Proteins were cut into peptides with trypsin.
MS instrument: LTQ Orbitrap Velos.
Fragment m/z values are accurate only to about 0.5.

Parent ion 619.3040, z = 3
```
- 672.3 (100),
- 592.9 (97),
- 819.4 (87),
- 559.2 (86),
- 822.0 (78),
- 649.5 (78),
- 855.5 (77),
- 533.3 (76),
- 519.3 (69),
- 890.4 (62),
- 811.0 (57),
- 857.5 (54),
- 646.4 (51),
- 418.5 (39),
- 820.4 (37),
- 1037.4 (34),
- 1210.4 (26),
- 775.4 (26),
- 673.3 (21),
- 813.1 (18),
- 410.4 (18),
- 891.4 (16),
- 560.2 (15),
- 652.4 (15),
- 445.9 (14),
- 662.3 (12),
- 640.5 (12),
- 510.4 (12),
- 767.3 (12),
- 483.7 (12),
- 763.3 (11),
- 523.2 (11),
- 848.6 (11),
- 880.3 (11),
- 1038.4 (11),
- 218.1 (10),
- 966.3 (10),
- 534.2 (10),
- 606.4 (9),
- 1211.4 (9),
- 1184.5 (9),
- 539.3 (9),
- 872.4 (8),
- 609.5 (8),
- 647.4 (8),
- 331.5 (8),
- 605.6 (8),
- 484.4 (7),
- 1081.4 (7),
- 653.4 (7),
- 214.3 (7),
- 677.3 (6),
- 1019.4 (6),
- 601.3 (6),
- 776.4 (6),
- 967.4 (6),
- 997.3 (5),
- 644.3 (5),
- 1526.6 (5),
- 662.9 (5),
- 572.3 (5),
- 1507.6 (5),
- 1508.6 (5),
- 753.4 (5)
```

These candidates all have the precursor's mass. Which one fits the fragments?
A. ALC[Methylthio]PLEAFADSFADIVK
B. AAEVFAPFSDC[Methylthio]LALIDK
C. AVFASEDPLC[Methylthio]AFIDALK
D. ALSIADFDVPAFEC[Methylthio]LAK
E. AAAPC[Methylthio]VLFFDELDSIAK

The answer is E.

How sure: 99%
Identified fragments:
218.1 → y2
410.4 → b8^2
445.9 → y8^2
483.7 → b9^2
510.4 → y9-H2O^2
519.3 → y9^2
533.3 → y5
534.2 → y5 isotope
559.2 → b6
560.2 → b6 isotope
592.9 → y10^2
605.6 → b11^2
640.5 → y11-H2O^2
644.3 → a7
646.4 → y6
647.4 → y6 isotope
649.5 → y11^2
662.3 → b12^2
672.3 → b7
673.3 → b7 isotope
763.3 → b14^2
775.4 → y7
776.4 → y7 isotope
811.0 → b15-H2O^2
813.1 → y14-H2O^2
819.4 → b8
820.4 → b8 isotope
822.0 → y14^2
848.6 → y15-H2O^2
855.5 → b16^2
857.5 → y15^2
872.4 → y8-H2O
890.4 → y8
891.4 → y8 isotope
966.3 → b9
967.4 → b9 isotope
1037.4 → y9
1038.4 → y9 isotope
1081.4 → b10
1184.5 → y10
1210.4 → b11
1211.4 → b11 isotope
1507.6 → b14-H2O
1508.6 → b14-H2O isotope